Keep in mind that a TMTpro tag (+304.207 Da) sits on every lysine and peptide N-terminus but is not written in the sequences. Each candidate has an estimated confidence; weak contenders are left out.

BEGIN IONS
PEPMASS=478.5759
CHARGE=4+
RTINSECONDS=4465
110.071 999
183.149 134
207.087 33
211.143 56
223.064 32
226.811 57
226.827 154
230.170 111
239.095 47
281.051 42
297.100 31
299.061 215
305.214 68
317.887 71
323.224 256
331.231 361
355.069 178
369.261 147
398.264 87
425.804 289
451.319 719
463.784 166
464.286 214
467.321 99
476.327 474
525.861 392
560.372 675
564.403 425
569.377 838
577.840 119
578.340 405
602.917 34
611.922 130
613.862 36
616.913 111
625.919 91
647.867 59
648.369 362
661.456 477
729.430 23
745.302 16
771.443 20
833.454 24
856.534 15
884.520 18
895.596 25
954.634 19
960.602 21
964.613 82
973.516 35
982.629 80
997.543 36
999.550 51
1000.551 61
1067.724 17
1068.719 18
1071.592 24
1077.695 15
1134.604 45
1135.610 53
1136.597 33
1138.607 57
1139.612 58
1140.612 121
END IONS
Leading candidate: KITVSIPLK (99%)
Modified residues: only the fixed ones
Elemental formula: C71[13C]21H162N14[15N]6O21
Explained intensity: 53%
Residues whose order the peaks leave open: none
Fragment matches:
451.319	y1
564.403	y2
661.456	y3
331.231	y3^2
369.261	b1^2
425.804	b2^2
476.327	b3^2
525.861	b4^2
569.377	b5^2
625.919	b6^2
467.321	b3-H2O^2
560.372	b5-H2O^2
616.913	b6-H2O^2
183.149	internal IP-CO
211.143	internal IP
305.214	intact tag

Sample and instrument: The protease here was trypsin. Mass spectrometer: Orbitrap Fusion Lumos.